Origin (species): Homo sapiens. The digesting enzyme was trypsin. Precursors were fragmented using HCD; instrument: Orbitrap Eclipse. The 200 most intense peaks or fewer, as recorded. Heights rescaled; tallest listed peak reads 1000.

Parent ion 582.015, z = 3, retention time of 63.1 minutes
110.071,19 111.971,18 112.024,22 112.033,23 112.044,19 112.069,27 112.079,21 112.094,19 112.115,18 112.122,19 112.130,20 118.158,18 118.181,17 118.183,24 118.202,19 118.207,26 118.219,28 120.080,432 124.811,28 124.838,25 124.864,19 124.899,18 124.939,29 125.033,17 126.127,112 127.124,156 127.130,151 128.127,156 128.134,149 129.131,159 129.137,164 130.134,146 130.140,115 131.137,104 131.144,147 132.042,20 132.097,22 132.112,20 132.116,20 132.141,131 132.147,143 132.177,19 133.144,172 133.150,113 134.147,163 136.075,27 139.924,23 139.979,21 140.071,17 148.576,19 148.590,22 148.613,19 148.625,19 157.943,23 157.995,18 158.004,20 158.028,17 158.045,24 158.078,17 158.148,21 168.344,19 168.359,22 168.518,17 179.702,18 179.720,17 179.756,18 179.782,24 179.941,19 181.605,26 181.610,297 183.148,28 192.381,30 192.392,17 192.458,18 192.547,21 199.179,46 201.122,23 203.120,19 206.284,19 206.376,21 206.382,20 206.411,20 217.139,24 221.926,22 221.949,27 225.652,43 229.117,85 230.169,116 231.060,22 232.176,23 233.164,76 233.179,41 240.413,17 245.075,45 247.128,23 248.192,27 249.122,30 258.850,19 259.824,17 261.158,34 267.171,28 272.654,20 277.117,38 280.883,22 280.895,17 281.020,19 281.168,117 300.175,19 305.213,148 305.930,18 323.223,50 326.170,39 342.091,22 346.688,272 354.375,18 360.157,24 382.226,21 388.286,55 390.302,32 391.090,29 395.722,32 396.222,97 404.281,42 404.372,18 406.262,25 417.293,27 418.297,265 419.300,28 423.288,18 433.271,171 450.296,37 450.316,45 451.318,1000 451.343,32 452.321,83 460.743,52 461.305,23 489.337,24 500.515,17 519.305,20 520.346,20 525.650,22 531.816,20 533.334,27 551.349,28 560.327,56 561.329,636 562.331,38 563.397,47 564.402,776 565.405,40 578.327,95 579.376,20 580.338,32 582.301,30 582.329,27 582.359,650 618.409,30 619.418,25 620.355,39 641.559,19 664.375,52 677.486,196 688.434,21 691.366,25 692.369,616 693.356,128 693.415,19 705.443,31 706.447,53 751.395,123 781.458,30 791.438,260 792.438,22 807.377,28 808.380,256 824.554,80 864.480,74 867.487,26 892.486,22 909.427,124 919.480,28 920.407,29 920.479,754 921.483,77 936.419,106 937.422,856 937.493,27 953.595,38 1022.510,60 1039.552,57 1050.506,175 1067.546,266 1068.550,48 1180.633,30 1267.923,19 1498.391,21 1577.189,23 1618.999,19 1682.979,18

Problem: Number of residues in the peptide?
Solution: The peptide has 9 residues.

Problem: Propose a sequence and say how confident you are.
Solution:
* [TMTpro]-QQMVEFLIK[TMTpro]: 0.99

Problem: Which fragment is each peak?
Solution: y1 at 451.318, y2 at 564.402, b5 at 920.479, b2 at 561.329, b3 at 692.369, immonium F at 120.080, b6 at 1067.546, b4 at 791.438, y3 at 677.486, reporter ion at 133.144, b1 at 433.271, reporter ion at 129.137, reporter ion at 134.147, reporter ion at 129.131, reporter ion at 127.124, reporter ion at 128.127, reporter ion at 127.130, reporter ion at 128.134, tag ion at 305.213, reporter ion at 131.144, reporter ion at 130.134, reporter ion at 132.147, reporter ion at 132.141, reporter ion at 130.140, reporter ion at 133.150, reporter ion at 126.127, reporter ion at 131.137, int. VE at 229.117, y1 13C at 452.321, y4 at 824.554, b5 13C at 921.483, int. FL-CO at 233.164, a6 at 1039.552, a3 at 664.375, b6 13C at 1068.550, y2 13C at 565.405, y5 at 953.595, b2 13C at 562.331, int. EF at 277.117, int. FL at 261.158, b7 at 1180.633, int. EF-CO at 249.122, a2 at 533.334, int. MVE at 360.157, int. VE-CO at 201.122, b4 13C at 792.438, a5 at 892.486

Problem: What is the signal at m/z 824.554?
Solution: m/z: 824.554 | Ion: y4 | Description: the last 4 residues (FLIK), charge 1+

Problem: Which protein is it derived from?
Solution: Ankyrin repeat domain-containing protein 26 (ANKRD26, Q9UPS8), residues 192 to 200.

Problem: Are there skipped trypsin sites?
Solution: Count: 0.